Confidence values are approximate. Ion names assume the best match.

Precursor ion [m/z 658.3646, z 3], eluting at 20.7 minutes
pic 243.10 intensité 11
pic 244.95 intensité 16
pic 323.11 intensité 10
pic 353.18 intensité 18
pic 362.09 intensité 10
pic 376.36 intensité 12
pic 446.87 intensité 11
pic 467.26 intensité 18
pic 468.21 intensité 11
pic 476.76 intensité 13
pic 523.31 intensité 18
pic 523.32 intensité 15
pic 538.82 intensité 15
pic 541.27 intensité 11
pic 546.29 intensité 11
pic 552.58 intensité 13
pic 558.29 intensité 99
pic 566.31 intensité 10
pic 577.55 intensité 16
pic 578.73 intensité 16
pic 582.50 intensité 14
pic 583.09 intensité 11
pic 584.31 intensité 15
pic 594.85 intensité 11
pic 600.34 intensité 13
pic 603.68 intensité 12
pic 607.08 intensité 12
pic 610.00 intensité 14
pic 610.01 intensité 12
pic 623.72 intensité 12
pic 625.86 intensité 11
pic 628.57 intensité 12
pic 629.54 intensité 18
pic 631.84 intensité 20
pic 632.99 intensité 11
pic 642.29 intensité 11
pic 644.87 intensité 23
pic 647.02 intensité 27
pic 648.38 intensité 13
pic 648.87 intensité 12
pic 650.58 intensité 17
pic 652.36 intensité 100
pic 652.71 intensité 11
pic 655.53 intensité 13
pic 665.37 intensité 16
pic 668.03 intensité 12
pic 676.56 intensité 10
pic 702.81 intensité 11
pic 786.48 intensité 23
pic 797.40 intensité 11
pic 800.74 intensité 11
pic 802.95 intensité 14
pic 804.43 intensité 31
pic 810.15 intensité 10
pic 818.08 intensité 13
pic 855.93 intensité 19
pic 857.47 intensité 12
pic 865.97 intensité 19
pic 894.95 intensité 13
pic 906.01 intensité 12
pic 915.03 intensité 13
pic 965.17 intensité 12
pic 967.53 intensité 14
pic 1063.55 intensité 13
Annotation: 558.29 is y5 | 804.43 is y7 | 523.31 is y9²⁺ | 865.97 is y15²⁺ | 584.31 is b5 | 541.27 is y5-NH3 | 857.47 is y15-NH3²⁺ | 468.21 is b4-NH3 | 652.36 is prec-H2O³⁺
Leading candidate: EIQNVKSELKFVPKGEQ
Estimated confidence: 0.90
Chemical formula: C88H145N23O28; Calculated monoisotopic mass: 1972.0629 Da; Mass error: +4.6 ppm; Intensity explained: 30%; From protein: Small muscular protein (Smpx, Q9DC77); Position in protein: 69-85; Taxon: Mus musculus; Order not fixed by the main ion series: E1-I2, Q3-V5, K6-E8, L9-K10, F11-V12, P13-Q17

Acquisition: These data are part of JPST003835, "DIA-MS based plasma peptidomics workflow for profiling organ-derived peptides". Organism: Mus musculus. Recorded for this sample: material: muscle; extract: endogenous peptide extract. No protease digestion was performed before the peptides were measured. The experiment used timsTOF HT as its mass spectrometer.